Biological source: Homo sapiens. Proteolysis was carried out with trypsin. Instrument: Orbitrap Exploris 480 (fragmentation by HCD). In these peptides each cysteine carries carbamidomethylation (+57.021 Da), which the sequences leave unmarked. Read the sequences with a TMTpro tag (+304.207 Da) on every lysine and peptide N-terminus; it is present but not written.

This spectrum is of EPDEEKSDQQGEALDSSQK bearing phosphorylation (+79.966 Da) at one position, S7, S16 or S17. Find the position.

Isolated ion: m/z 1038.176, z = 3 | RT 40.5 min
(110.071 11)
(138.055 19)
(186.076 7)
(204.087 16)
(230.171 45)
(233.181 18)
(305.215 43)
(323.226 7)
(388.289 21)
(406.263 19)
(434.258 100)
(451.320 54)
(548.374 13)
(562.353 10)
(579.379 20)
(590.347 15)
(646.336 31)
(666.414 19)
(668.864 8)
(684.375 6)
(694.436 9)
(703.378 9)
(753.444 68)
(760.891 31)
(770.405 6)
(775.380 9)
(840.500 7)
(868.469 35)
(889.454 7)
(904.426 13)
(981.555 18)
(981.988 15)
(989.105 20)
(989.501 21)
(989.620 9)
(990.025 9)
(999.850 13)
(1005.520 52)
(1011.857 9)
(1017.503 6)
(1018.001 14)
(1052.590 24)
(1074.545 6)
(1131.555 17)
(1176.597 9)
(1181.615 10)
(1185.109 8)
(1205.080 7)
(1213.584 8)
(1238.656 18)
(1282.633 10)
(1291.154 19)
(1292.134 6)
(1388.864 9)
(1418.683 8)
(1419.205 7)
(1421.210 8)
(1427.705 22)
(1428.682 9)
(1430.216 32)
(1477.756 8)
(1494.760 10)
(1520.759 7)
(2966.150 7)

Ion(s) y4 at 753.444, y5 at 868.469 and y7 at 1052.590: match for S7, no match for S16. There is a fit between y4 at 753.444, y5 at 868.469 and y7 at 1052.590 and S7, and none between y4 at 753.444, y5 at 868.469 and y7 at 1052.590 and S17. The site is S7, and the peptide is written EPDEEKS(+79.97)DQQGEALDSSQK.

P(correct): 99%
Peak assignments:
b1	434.258
y4	753.444
y1	451.320
precursor-H3PO4+++	1005.520
cleaved tag	305.215
y5	868.469
b3	646.336
b8-H3PO4++	760.891
y7	1052.590
y2	579.379
a1	406.263
y3	666.414
y18-H3PO4++	1291.154
y9	1238.656
y6	981.555
b15-H3PO4++	1131.555
b12-H3PO4++	981.988
b13-H3PO4++ M+1	1018.001
b5	904.426
y11	1494.760
y2-NH3	562.353
b7-H3PO4++	703.378
b4	775.380
b6++	668.864
y16-H3PO4++	1185.109
y11-NH3	1477.756
b13-H3PO4++	1017.503